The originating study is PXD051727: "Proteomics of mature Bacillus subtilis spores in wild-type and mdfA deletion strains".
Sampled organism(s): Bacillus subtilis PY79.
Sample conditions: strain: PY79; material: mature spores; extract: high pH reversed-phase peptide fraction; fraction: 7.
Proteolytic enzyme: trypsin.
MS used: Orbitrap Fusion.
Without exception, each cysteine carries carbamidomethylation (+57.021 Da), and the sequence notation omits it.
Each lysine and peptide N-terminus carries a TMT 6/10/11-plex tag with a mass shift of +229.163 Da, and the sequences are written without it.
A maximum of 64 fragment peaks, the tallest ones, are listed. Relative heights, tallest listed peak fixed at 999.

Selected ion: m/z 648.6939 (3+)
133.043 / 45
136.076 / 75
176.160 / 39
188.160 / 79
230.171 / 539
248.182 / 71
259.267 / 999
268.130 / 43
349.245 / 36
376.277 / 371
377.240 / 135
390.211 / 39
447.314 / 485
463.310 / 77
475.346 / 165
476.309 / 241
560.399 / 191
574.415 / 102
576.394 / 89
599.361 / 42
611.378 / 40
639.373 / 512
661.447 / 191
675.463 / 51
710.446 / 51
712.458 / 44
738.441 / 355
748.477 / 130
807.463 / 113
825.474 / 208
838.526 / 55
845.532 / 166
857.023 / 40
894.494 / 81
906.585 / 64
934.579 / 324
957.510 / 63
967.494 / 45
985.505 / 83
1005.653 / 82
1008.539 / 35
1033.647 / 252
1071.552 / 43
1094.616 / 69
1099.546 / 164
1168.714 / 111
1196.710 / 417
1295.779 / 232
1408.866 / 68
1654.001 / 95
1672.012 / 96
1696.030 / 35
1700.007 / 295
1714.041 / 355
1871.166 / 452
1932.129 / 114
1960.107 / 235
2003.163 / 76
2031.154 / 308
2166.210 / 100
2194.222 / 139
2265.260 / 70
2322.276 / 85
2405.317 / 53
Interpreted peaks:
376.277: y1 +K
447.314: y2 +A
560.399: y3 +L
661.447: y4 +T
748.477: y5 +S
845.532: y6 +P
377.240: b1 +F
476.309: b2 +V
639.373: b3 +Y
738.441: b4 +V
825.474: b5 +S
985.505: b6 +C
1099.546: b7 +N
807.463: b5-H2O
967.494: b6-H2O
349.245: a1
611.378: a3
710.446: a4
957.510: a6
1071.552: a7
133.043: imm. C(cam)
136.076: imm. Y
230.171: cleaved tag
Putative peptide: FVYVSCNPSTLAK (prob. 99%)
Mods: only the fixed ones; Molecular formula: C83[13C]8H144N18[15N]2O24S; Mass error: +0.3 ppm; Explained intensity: 41%; Bonds covered: 12 of 12; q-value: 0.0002; Protein match: Uncharacterized RNA methyltransferase YfjO (yfjO, O31545); Residues: 416-428; Organism: Bacillus subtilis; Neutral mass: 1943.060 Da